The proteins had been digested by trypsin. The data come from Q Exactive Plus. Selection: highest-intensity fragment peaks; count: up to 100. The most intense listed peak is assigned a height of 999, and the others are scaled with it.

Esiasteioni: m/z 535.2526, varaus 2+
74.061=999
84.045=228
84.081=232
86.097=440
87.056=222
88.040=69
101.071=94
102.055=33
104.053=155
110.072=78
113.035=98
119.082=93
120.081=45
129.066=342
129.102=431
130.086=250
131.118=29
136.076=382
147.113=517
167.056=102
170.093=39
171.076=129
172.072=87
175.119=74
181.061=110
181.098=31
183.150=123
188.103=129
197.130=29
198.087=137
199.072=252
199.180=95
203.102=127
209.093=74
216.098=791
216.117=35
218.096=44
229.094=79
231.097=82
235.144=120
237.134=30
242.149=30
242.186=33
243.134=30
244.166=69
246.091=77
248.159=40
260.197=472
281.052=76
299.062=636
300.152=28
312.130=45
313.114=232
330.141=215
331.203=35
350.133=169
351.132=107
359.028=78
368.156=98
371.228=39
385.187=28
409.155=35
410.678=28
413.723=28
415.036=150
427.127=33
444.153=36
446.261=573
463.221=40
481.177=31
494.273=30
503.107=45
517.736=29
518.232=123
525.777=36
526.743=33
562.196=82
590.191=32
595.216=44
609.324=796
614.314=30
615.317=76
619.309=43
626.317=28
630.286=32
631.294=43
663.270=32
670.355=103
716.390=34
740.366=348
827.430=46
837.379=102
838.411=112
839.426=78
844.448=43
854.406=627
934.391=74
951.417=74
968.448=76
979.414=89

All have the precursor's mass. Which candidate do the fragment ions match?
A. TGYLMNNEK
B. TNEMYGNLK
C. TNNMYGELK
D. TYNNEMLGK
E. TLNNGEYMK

Option C, TNNMYGELK. Compare the matched b and y ions: 2 for A, 5 for B, 9 for C, 2 for D and 2 for E.

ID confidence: high, 99%
Fragment ions:
74.061 a1
84.045 immonium E-H2O
84.081 immonium K-NH3
86.097 immonium L/I
87.056 immonium N
102.055 immonium E
104.053 immonium M
129.102 y1-H2O
130.086 y1-NH3
136.076 immonium Y
147.113 y1
188.103 a2
198.087 b2-H2O
199.072 b2-NH3
216.098 b2
218.096 internal NM-CO
229.094 internal NN
242.186 y2-H2O
243.134 internal EL
246.091 internal NM
260.197 y2
312.130 b3-H2O
313.114 b3-NH3
330.141 b3
350.133 internal YGE
371.228 y3-H2O
409.155 internal NMY
444.153 b4-NH3
446.261 y4
463.221 internal YGEL
481.177 internal MYGE
526.743 prec-NH3++
609.324 y5
740.366 y6
837.379 y7-NH3
854.406 y7
951.417 y8-NH3
968.448 y8